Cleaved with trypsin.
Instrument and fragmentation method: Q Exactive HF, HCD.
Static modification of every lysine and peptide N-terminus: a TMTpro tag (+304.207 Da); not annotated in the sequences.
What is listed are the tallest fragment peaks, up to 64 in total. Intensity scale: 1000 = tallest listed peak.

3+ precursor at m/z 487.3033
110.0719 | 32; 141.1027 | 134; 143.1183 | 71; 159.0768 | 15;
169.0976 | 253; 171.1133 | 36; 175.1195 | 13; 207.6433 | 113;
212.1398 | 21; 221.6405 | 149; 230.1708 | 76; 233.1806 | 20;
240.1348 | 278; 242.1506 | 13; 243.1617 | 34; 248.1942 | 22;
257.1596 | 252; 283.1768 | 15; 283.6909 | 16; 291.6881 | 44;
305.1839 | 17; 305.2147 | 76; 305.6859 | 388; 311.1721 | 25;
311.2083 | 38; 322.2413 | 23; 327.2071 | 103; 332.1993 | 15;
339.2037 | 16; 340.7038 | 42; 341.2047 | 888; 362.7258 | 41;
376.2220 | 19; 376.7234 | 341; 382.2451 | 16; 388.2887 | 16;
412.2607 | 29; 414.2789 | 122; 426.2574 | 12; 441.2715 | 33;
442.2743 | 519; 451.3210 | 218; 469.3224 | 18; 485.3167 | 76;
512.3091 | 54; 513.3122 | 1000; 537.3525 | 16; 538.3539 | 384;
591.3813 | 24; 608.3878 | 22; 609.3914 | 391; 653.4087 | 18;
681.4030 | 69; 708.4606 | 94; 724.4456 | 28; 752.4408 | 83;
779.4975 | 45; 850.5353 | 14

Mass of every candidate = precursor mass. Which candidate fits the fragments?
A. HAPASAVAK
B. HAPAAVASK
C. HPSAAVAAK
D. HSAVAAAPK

Answer: B

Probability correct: 99%
Fragment annotation: 110.07 -> Imm-H; 141.10 -> internal-AP-CO; 143.12 -> internal-AV-CO; 159.08 -> internal-AS; 169.10 -> internal-AP; 171.11 -> internal-AV; 221.64 -> b1++; 240.13 -> internal-APA; 242.15 -> internal-AAV; 257.16 -> b2++; 305.21 -> intact tag; 305.69 -> b3++; 311.17 -> internal-APAA; 332.20 -> b4-H2O++; 339.20 -> internal-PAAV; 341.20 -> b4++; 376.72 -> b5++; 414.28 -> a1; 426.26 -> b6++; 442.27 -> b1; 451.32 -> y1; 485.32 -> a2; 513.31 -> b2; 538.35 -> y2; 591.38 -> y3-H2O; 609.39 -> y3; 653.41 -> a4; 681.40 -> b4; 708.46 -> y4; 724.45 -> a5; 752.44 -> b5; 779.50 -> y5; 850.54 -> y6